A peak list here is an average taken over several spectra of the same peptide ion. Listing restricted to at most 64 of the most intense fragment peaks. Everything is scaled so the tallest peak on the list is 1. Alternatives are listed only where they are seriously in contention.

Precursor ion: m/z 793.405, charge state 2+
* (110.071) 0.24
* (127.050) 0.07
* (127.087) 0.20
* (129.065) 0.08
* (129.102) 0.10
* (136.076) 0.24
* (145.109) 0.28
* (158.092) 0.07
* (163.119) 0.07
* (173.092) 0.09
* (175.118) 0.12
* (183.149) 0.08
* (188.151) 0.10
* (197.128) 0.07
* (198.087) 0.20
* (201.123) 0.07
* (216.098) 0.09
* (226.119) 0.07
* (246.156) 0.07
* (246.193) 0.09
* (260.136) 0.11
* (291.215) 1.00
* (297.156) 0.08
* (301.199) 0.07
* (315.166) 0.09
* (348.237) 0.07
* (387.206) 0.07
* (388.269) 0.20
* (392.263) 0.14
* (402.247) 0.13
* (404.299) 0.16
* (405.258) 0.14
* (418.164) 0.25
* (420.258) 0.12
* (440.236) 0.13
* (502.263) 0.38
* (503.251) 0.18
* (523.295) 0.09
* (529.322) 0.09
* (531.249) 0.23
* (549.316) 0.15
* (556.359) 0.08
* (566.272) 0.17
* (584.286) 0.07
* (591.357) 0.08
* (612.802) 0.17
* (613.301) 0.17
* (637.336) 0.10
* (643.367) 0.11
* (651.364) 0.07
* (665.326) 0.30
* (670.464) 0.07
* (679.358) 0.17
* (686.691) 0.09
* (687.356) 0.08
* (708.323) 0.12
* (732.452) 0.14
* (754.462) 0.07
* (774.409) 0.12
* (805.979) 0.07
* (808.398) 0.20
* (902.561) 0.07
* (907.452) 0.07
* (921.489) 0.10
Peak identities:
- 291.215: y1
- 502.263: b3
- 665.326: b4
- 145.109: whole tag
- 136.076: immonium Y
- 808.398: y5
- 679.358: y4
- 566.272: y3
- 260.136: b1
- 921.489: y6
- 637.336: a4
- 907.452: b6
Hits:
1. (itraq4)-DLEYIELC(cam)DK(itraq4): high
Monoisotopic mass: 1584.7949 Da | Order taken from the database: L2-E3, C8-D9

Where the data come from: The sample was taken from Plasmodium falciparum. MS2 fragmentation method: HCD.